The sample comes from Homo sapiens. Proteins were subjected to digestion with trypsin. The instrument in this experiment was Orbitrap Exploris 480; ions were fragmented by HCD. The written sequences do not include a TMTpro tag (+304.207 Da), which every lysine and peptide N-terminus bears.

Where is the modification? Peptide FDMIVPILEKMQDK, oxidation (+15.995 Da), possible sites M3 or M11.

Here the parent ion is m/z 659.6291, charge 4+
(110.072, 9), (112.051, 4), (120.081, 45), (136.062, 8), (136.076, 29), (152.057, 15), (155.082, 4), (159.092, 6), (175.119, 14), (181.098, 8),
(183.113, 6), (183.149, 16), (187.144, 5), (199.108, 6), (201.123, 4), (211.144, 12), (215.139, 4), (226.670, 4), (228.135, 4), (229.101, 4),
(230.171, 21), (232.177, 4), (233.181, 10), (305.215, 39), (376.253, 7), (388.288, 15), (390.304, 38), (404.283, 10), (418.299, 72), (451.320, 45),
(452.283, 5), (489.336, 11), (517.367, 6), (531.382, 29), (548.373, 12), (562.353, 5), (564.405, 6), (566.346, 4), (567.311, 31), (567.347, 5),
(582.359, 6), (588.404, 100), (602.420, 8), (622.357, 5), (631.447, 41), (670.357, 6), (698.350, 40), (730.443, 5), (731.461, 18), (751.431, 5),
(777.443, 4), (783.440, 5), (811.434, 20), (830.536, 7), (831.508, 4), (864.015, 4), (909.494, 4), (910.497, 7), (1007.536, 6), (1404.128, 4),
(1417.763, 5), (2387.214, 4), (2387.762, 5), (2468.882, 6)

Assigned site M11: FDMIVPILEKM(+15.99)QDK. Ion evidence (b3 at 698.350, b4 at 811.434 and b5 at 910.497) fits M11, not M3.

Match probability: 99%
Marked peaks:
  451.320 y1
  566.346 y2
  452.283 b1
  567.311 b2
  698.350 b3
  811.434 b4
  910.497 b5
  777.443 y4-CH4SO
  670.357 a3
  783.440 a4
  120.081 imm(F)
  305.215 intact tag